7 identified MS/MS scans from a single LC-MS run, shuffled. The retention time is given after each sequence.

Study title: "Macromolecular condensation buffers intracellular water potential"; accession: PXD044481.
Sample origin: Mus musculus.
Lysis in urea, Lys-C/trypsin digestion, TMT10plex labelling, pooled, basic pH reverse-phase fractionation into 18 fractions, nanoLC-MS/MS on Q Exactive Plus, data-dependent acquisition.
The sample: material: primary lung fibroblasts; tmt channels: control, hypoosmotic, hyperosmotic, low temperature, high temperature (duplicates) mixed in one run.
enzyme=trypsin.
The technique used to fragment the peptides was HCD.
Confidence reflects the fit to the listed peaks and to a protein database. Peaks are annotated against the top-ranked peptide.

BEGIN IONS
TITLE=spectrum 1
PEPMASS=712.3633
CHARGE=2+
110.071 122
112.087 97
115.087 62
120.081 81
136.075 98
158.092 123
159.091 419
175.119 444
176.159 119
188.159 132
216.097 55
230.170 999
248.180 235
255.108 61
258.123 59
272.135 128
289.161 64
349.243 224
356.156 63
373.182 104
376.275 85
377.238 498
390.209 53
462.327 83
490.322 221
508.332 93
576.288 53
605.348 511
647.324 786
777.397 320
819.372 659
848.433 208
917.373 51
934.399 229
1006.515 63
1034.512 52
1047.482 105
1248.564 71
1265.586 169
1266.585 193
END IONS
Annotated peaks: 175.119 = y1+, 289.161 = y2+, 390.209 = y3+, 576.288 = y4+, 647.324 = y5+, 819.372 = y7+, 934.399 = y8+, 1047.482 = y9+, 377.238 = b1+, 490.322 = b2+, 605.348 = b3+, 777.397 = b5+, 848.433 = b6+, 1034.512 = b7+, 158.092 = y1-NH3+, 272.135 = y2-NH3+, 373.182 = y3-NH3+, 917.373 = y8-NH3+, 349.243 = a1+, 462.327 = a2+, 1006.515 = a7+, 216.097 = int. TN, 258.123 = int. AW, 112.087 = immonium R-NH3, 120.081 = immonium F, 159.091 = immonium W, 230.170 = cleaved tag
Top candidate: (+229.16)-FLDGDAWTNR
ID confidence: 0.99
RT (min): 108.6

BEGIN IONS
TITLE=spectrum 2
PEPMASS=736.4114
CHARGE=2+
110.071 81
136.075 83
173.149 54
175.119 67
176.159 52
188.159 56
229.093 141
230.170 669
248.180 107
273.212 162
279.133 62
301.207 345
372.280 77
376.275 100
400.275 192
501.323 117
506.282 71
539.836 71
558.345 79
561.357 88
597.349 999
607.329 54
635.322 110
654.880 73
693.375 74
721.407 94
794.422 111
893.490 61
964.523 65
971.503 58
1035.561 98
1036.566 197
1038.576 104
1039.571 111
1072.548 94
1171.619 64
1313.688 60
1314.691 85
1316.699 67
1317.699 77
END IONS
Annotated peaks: 279.133 = y2+, 971.503 = y6+, 1072.548 = y7+, 1171.619 = y8+, 301.207 = b1+, 400.275 = b2+, 501.323 = b3+, 558.345 = b4+, 721.407 = b5+, 539.836 = b6++, 597.349 = b7++, 273.212 = a1+, 372.280 = a2+, 693.375 = int. GYK(+229.16)D, 136.075 = immonium Y, 230.170 = cleaved tag
Top candidate: (+229.16)-AVTGYK(+229.16)DPY
ID confidence: 0.99
RT (min): 80.3

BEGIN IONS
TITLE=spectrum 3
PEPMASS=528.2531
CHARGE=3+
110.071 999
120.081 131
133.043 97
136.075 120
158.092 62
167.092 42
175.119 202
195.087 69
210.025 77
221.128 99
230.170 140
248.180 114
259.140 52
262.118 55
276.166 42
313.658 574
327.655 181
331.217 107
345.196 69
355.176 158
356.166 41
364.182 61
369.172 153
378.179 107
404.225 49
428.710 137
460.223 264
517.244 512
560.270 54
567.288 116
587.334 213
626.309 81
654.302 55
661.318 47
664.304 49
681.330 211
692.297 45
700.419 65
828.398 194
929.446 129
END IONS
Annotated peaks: 175.119 = y1+, 276.166 = y2+, 404.225 = y3+, 567.288 = y4+, 681.330 = y5+, 828.398 = y6+, 929.446 = y7+, 345.196 = b1+, 460.223 = b2+, 517.244 = b3+, 654.302 = b4+, 327.655 = b4++, 378.179 = b5++, 158.092 = y1-NH3+, 259.140 = y2-NH3+, 664.304 = y5-NH3+, 369.172 = b5-H2O++, 626.309 = a4+, 167.092 = int. GH-CO, 195.087 = int. GH, 262.118 = int. FN, 110.071 = immonium H, 120.081 = immonium F, 136.075 = immonium Y, 230.170 = cleaved tag
Top candidate: (+229.16)-DDGHTFNYQTR
ID confidence: 0.99
RT (min): 43.9

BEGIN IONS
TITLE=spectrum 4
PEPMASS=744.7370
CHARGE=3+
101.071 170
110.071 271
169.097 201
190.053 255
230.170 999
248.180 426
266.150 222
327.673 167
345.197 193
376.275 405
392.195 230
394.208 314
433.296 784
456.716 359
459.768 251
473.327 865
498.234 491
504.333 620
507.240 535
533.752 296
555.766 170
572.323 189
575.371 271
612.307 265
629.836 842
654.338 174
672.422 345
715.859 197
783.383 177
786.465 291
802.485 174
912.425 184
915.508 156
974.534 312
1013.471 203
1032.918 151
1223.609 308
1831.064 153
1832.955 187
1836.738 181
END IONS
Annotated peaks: 376.275 = y1+, 473.327 = y2+, 802.485 = y5+, 974.534 = y7+, 345.197 = b1+, 459.768 = b4++, 572.323 = b6++, 629.836 = b7++, 715.859 = b9++, 101.071 = immonium Q, 230.170 = cleaved tag
Top candidate: (+229.16)-DSK(+229.16)EPQN(+0.98)GDSELPK(+229.16)
ID confidence: 0.99
RT (min): 65.2

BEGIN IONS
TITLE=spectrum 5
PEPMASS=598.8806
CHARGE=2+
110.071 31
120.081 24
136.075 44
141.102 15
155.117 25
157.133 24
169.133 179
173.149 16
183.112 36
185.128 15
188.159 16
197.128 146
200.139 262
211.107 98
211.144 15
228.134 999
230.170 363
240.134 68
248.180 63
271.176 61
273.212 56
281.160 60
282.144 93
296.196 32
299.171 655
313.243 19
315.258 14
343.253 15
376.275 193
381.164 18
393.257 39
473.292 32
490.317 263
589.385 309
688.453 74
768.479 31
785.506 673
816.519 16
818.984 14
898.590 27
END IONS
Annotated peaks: 376.275 = y1+, 490.317 = y2+, 589.385 = y3+, 688.453 = y4+, 785.506 = y5+, 393.257 = y5++, 898.590 = y6+, 228.134 = b2+, 299.171 = b3+, 473.292 = y2-NH3+, 768.479 = y5-NH3+, 211.107 = b2-NH3+, 281.160 = b3-H2O+, 282.144 = b3-NH3+, 200.139 = a2+, 271.176 = a3+, 157.133 = int. LA-CO, 169.133 = int. PV-CO, 185.128 = int. LA, 197.128 = int. PV, 211.144 = int. IP, 296.196 = int. PVV, 230.170 = cleaved tag
Top candidate: NLAIPVVNK(+229.16)
ID confidence: 0.99
RT (min): 97.4

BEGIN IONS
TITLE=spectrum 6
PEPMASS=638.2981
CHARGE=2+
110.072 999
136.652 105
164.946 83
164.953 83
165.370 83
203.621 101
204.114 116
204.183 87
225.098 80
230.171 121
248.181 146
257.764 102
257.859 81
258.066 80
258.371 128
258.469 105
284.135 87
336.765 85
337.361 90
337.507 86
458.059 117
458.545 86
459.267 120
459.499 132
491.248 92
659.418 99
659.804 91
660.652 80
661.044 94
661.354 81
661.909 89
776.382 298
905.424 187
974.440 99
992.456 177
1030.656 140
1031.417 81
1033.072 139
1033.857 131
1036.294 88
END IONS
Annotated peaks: 284.135 = y3+, 491.248 = b2+, 661.354 = b4+, 776.382 = b5+, 905.424 = b6+, 992.456 = b7+, 974.440 = b7-H2O+, 110.072 = immonium H, 230.171 = cleaved tag
Top candidate: (+229.16)-TC(+57.02)VADESHAG
ID confidence: 0.90
RT (min): 30.6

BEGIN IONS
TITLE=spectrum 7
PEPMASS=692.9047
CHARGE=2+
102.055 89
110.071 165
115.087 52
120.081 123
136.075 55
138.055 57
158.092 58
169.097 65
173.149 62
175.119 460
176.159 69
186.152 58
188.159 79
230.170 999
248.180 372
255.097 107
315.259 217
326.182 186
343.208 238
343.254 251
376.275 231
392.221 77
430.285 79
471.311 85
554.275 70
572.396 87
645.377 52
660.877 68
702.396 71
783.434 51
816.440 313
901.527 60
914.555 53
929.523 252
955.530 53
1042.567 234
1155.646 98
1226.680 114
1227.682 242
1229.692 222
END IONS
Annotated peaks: 175.119 = y1+, 343.208 = y3+, 955.530 = y9+, 1042.567 = y10+, 343.254 = b1+, 430.285 = b2+, 645.377 = b4+, 702.396 = b5+, 816.440 = b6+, 929.523 = b7+, 158.092 = y1-NH3+, 326.182 = y3-NH3+, 315.259 = a1+, 901.527 = a7+, 230.170 = cleaved tag
Top candidate: (+229.16)-ISSQGNLIPAR
ID confidence: 0.99
RT (min): 79.6